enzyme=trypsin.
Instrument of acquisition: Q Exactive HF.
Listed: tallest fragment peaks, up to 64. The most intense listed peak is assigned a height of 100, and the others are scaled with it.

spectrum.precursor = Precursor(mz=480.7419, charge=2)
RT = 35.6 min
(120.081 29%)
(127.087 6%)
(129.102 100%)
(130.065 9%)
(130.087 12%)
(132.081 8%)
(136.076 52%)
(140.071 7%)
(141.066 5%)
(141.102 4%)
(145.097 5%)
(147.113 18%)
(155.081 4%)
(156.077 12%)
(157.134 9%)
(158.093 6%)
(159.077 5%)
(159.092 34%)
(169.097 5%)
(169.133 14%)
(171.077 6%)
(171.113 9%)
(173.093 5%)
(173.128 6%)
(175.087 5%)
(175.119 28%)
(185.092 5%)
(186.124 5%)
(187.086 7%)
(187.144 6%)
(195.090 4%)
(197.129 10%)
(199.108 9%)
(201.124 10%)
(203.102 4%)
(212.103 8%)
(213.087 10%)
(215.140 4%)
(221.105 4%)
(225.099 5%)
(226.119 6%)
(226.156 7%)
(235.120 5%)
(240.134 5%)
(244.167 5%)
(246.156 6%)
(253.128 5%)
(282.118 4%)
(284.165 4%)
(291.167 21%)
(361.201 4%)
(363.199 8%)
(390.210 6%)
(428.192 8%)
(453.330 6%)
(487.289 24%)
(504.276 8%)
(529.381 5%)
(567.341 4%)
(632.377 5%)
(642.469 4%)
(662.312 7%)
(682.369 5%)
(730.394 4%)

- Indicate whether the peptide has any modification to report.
  No modification to report.

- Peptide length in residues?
  9 residues long.

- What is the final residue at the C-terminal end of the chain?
  Residue: lysine (K).

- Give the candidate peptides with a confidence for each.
  ETGWPVSGK (very high)

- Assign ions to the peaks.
  129.102 (y1-H2O+), 130.087 (y1-NH3+), 147.113 (y1+), 159.092 (Imm-W), 186.124 (y2-H2O+), 203.102 (a2+), 213.087 (b2-H2O+), 291.167 (y3+), 487.289 (y5+), 730.394 (y7+)

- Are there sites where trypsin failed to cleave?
  No missed sites.